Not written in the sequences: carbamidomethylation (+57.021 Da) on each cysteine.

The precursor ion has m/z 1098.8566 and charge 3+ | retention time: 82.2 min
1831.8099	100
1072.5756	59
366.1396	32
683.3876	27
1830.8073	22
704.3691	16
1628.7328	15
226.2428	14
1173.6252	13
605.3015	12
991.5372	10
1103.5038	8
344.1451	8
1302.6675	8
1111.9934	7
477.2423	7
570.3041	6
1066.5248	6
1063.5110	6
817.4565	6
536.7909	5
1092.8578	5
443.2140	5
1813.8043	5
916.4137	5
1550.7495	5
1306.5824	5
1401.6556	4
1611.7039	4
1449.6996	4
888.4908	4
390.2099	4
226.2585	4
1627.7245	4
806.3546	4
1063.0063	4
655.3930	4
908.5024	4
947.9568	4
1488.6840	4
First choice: GVLYHIPQT(+79.97)PSQSQQTM(+15.99)ETPSAIVQSSQR
Confidence: highly likely
Alternatives: GVLYHIPQTPS(+79.97)QSQQTM(+15.99)ETPSAIVQSSQR (less likely)
These differ only in where the modification sits.
Modified residues: phosphorylation on T9 and oxidation on M17 | Chemical formula: C136H221N40O51PS | Calculated monoisotopic mass: 3293.5388 Da | Explained intensity: 49% | Bond coverage: 16 of 28
Labelled peaks for the first candidate: y3 390.2099; y4 477.2423; y10^2 536.7909; b5 570.3041; y5 605.3015; a6 655.3930; b6 683.3876; y6 704.3691; y7 817.4565; y8 888.4908; b8 908.5024; b17-H3PO4^2 947.9568; b9-H3PO4 991.5372; b19-H3PO4^2 1063.0063; b19-H3PO4^2 isotope 1063.5110; y10 1072.5756; parent-H2O^3 1092.8578; b19^2 1111.9934; y11 1173.6252; y12 1302.6675; y23^2 1306.5824; b12 1401.6556; y13 1449.6996; b13 1488.6840; y14 1550.7495

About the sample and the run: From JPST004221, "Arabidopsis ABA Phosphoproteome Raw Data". Organism(s): Arabidopsis thaliana. Sample details: strain: Col-0; genotype: wild type; material: shoot; treatment: abscisic acid (ABA); dose: 50 µM; time: 90 min; extract: phosphopeptide enrichment (HAMMOC). Proteins were cut into peptides with trypsin. The peptide ions were fragmented by HCD; the mass spectrometer was Q Exactive.